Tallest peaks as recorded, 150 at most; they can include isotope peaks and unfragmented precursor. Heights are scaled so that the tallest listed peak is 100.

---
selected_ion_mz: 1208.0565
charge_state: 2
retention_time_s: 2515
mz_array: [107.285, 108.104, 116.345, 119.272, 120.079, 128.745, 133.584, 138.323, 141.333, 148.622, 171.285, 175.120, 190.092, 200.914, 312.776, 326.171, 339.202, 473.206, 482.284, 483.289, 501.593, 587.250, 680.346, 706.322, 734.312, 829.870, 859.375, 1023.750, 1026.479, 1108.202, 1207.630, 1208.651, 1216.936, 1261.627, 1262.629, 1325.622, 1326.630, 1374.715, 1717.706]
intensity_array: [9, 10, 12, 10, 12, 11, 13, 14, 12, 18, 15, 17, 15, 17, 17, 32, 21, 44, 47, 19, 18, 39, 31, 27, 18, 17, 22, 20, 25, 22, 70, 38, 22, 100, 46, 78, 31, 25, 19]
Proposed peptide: [Acetyl]-LGEMGGFENLPGAAAVDM[Oxidation]DHVAR
Match confidence: toss-up
Could also be: none found
Identified fragments:
mz,ion
120.079,F immonium
175.120,y1
339.202,LPGA internal
473.206,b4
482.284,y4
483.289,y4 isotope
587.250,b6
680.346,y6-CH4SO
706.322,a7
734.312,b7
859.375,y7
1261.627,y13-CH4SO
1262.629,y13-CH4SO isotope
1325.622,y13
1326.630,y13 isotope
1374.715,y14-CH4SO

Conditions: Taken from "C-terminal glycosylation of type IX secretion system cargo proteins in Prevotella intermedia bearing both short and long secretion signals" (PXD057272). The material is from Prevotella intermedia ATCC 25611 = DSM 20706. Recorded for this sample: strain: ATCC 25611; medium: brain-heart infusion and tryptic soy broth with hemin, vitamin K and cysteine; time: 24 h growth. The proteins underwent trypsin digestion. For these measurements the instrument was Orbitrap Fusion Lumos.